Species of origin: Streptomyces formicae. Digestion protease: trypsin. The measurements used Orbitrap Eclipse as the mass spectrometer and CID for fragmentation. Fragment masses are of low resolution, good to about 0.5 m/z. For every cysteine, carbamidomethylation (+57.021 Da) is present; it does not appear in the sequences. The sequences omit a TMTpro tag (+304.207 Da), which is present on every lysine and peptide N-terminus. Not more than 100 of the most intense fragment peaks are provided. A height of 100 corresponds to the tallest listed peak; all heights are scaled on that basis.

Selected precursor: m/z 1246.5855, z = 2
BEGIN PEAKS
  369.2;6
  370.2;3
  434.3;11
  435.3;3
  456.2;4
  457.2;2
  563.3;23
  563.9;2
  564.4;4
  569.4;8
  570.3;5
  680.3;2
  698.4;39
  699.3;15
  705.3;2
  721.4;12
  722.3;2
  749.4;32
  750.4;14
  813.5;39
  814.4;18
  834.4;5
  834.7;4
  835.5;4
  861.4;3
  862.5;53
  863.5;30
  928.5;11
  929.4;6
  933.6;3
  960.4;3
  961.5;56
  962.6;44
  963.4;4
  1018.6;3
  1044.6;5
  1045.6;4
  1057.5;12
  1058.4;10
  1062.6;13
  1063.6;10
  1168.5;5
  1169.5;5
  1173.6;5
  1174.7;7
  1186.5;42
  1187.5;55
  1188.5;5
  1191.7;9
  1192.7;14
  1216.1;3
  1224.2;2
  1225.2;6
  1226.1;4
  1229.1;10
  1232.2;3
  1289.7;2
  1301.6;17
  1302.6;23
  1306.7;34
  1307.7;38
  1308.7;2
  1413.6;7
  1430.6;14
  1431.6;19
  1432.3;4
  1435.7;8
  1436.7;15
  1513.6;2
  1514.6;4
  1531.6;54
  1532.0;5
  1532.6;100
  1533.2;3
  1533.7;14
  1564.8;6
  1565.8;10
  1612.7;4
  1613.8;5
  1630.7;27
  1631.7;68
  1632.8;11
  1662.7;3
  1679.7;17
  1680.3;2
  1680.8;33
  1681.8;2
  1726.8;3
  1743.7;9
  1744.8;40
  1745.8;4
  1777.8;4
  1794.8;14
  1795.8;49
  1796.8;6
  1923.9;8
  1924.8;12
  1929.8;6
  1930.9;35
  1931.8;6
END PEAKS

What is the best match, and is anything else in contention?
  EEWLVTEDEEDDELSPPR (confidence 0.99)

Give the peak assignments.
369.2  y3
434.3  b1
435.3  b1 isotope
456.2  y4
563.3  b2
569.4  y5
698.4  y6
699.3  y6 isotope
721.4  a3
749.4  b3
750.4  b3 isotope
813.5  y7
814.4  y7 isotope
834.4  a4
862.5  b4
863.5  b4 isotope
928.5  y8
929.4  y8 isotope
933.6  a5
961.5  b5
962.6  b5 isotope
1044.6  b6-H2O
1057.5  y9
1058.4  y9 isotope
1062.6  b6
1063.6  b6 isotope
1168.5  y10-H2O
1173.6  b7-H2O
1186.5  y10
1191.7  b7
1289.7  b8-NH3
1301.6  y11
1306.7  b8
1413.6  y12-NH3
1430.6  y12
1435.7  b9
1513.6  y13-H2O
1514.6  y13-NH3
1531.6  y13
1564.8  b10
1612.7  y14-H2O
1613.8  y14-NH3
1630.7  y14
1679.7  b11
1726.8  y15-NH3
1743.7  y15
1794.8  b12
1923.9  b13
1929.8  y16

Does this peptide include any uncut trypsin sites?
The peptide contains none.